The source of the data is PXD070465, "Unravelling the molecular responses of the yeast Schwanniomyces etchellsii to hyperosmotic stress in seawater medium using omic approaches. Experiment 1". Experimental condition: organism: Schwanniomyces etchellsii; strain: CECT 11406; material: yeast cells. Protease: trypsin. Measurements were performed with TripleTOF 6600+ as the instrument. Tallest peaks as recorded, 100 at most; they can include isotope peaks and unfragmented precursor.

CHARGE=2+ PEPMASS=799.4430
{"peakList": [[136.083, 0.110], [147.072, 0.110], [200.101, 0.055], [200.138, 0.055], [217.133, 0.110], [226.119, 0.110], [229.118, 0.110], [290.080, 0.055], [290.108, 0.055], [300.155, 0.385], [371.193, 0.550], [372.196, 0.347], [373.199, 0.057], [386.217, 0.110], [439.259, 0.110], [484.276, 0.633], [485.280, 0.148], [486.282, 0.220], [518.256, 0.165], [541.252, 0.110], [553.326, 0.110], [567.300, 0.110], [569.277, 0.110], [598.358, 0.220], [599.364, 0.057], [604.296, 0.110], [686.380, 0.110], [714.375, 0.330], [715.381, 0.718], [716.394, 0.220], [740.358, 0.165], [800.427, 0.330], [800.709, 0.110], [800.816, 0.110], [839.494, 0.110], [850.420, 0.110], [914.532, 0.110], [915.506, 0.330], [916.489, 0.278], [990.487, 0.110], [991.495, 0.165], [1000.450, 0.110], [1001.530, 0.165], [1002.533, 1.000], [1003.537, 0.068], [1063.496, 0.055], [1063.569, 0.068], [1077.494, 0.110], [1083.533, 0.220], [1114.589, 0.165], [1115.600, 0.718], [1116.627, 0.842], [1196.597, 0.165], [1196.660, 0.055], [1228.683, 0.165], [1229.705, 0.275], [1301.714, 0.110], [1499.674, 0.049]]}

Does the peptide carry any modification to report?
Negative.

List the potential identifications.
- DLAAIISTVPVDQQK [99%]

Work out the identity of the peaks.
| m/z | ion |
|---|---|
| 229.12 | b2 |
| 300.16 | b3 |
| 371.19 | b4 |
| 484.28 | b5 |
| 485.28 | b5 13C |
| 518.26 | y4 |
| 714.38 | y6 |
| 1001.53 | y9 |

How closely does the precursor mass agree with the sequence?
Theoretical m/z = 799.4434, thus error = -0.5 ppm.

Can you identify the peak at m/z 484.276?
Identity of m/z 484.276: b5 - the first 5 residues (DLAAI), charge 1+.

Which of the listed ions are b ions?
b2, b3, b4 and b5.